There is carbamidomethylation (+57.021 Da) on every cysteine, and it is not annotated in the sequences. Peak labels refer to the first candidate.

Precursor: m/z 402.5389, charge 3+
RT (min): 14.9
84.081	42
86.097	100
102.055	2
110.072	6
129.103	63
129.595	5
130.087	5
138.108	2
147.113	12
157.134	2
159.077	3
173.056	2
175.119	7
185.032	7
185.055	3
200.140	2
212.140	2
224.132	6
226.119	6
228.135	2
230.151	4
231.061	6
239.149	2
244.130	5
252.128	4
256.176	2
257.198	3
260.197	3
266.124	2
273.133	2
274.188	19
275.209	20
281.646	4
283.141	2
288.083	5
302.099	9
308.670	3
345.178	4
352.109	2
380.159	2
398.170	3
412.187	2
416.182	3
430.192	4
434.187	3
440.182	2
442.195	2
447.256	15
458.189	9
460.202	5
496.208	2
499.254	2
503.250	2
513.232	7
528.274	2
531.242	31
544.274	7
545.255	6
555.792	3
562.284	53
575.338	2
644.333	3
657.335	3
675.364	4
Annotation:
- 84.081: K-NH3 immonium
- 86.097: L/I immonium
- 129.103: y1-H2O
- 129.595: y2-NH3++
- 130.087: y1-NH3
- 138.108: y2++
- 147.113: y1
- 173.056: int. N[Deamidated]G
- 212.140: b2-H2O
- 224.132: y4++
- 230.151: b2
- 231.061: int. DD
- 244.130: int. KD
- 257.198: y2-H2O
- 266.124: b5++
- 273.133: y5-NH3++
- 275.209: y2
- 281.646: y5++
- 288.083: int. N[Deamidated]GD
- 302.099: int. DDA
- 345.178: b3
- 430.192: int. KDDA
- 442.195: b4-H2O
- 447.256: y4
- 460.202: b4
- 503.250: a5
- 513.232: b5-H2O
- 531.242: b5
- 544.274: y5-H2O
- 545.255: y5-NH3
- 562.284: y5
- 644.333: b6
- 675.364: y6
Best candidate: TKDDAIN[Deamidated]GDKK
Match confidence: very strong, 99%
Modifications: deamidation on N7; Calculated monoisotopic mass: 1204.5935 Da; Error: +1.1 ppm; Protein: Matrix-remodeling-associated protein 5 (MXRA5, Q9NR99); Position in protein: 726-736; Taxon: Homo sapiens; Stretches of unproven order: T1-K2, G8-D9

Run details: The specimen is from Homo sapiens. Experimental condition: material: high-grade serous ovarian tumour tissue; clinical group: high-grade serous ovarian cancer. Digested with trypsin. Fragment ions were generated by HCD.